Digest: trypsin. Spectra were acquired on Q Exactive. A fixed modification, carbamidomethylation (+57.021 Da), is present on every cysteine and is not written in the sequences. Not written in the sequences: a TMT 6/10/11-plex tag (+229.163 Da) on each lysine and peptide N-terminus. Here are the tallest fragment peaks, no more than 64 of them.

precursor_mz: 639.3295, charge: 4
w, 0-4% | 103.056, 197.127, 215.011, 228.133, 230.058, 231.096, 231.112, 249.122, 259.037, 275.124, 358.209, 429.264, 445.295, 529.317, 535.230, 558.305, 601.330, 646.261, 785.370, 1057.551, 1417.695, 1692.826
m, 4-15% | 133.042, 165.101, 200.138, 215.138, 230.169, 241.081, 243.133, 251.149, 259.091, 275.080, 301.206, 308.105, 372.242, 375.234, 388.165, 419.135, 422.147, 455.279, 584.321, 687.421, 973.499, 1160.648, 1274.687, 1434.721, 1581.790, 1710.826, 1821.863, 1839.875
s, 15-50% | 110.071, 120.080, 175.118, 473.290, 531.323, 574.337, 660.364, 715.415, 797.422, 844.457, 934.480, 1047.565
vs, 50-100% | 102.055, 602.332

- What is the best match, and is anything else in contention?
  AATEIEEFCNILHHEGVTVR
P(correct): 99%
Next best: nothing close

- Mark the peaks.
  y1 at 175.118, y3 at 375.234, y5 at 531.323, y6 at 660.364, y7 at 797.422, y8 at 934.480, y9 at 1047.565, y10 at 1160.648, y11 at 1274.687, y12 at 1434.721, y13 at 1581.790, y14 at 1710.826, y15 at 1839.875, b1 at 301.206, b2 at 372.242, b3 at 473.290, b4 at 602.332, b5 at 715.415, b6 at 844.457, b7 at 973.499, y3-NH3 at 358.209, y12-NH3 at 1417.695, y14-H2O at 1692.826, y15-H2O at 1821.863, b3-H2O at 455.279, b4-H2O at 584.321, a3 at 445.295, a4 at 574.337, a5 at 687.421, int(NI-CO) at 200.138, int(EI-CO) at 215.138, int(NI) at 228.133, int(TE) at 231.096, int(EE-H2O) at 241.081, int(EI) at 243.133, int(LH) at 251.149, int(EE) at 259.091, int(CN) at 275.080, int(HH) at 275.124, int(FC) at 308.105, int(CNI) at 388.165, int(FCN) at 422.147, int(FCNI) at 535.230, immonium E at 102.055, immonium H at 110.071, immonium F at 120.080, immonium C(cam) at 133.042, tag ion at 230.169